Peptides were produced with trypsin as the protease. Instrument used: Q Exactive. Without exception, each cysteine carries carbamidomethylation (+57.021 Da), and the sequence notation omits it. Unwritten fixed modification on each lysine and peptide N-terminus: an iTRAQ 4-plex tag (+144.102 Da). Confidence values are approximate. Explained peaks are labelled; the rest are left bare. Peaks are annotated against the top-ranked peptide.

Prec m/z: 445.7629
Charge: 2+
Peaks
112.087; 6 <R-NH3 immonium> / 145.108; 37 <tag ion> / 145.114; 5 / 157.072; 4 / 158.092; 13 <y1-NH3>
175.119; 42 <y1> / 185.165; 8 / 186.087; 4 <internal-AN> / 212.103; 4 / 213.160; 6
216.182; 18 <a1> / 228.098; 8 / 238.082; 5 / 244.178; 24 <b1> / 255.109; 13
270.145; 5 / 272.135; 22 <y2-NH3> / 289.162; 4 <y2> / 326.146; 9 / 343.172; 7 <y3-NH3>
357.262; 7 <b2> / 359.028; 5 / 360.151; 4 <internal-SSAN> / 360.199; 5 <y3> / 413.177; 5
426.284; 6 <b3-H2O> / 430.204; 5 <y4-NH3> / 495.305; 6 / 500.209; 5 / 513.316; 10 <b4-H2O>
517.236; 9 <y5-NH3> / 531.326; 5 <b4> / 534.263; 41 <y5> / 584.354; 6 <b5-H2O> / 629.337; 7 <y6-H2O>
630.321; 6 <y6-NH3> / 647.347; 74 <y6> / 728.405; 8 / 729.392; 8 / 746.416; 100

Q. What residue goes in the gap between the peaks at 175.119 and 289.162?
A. Observed 114.043, residue mass 114.043, matched to asparagine (N).

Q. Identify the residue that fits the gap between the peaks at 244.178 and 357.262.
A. Between the peaks lies a gap of 113.084, matching leucine or isoleucine (L/I), for which the residue mass is 113.084.

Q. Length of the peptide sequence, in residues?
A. 7 amino acid residues.

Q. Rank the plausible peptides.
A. VISSANR (98%)